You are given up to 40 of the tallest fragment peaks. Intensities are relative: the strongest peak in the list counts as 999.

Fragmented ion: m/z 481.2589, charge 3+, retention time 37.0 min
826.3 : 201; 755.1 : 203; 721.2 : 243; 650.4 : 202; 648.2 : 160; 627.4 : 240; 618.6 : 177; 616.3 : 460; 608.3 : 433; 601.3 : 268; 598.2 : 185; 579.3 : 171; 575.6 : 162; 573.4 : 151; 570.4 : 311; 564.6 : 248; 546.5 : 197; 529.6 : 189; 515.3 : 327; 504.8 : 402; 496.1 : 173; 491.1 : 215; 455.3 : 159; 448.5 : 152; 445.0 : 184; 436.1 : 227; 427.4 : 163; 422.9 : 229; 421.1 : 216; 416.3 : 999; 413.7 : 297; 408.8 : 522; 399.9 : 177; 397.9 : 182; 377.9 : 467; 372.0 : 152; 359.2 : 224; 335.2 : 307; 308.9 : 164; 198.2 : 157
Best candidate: [Carbamidomethyl]-INHADFATVQLR
Probability: 0.50
Competing matches: INH[Carbamidomethyl]ADFATVQLR (prob. 0.10)
These differ only in where the modification sits.
Assigned peaks (top candidate): {"y3": 416.3, "y4": 515.3, "y5": 616.3, "y5++": 308.9, "y10++": 579.3, "b5": 608.3, "b6++": 377.9, "b7": 826.3, "b7++": 413.7, "y7-H2O++": 408.8, "b8-H2O++": 455.3, "b9-H2O++": 504.8}

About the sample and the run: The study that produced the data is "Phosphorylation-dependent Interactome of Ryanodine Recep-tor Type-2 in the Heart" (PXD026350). Organism of origin: Mus musculus. Sample details: material: heart ventricle lysate. Digestion enzyme: trypsin. Recorded with CID fragmentation (instrument: LTQ Orbitrap Discovery). Expect fragment mass errors of up to 0.5 m/z.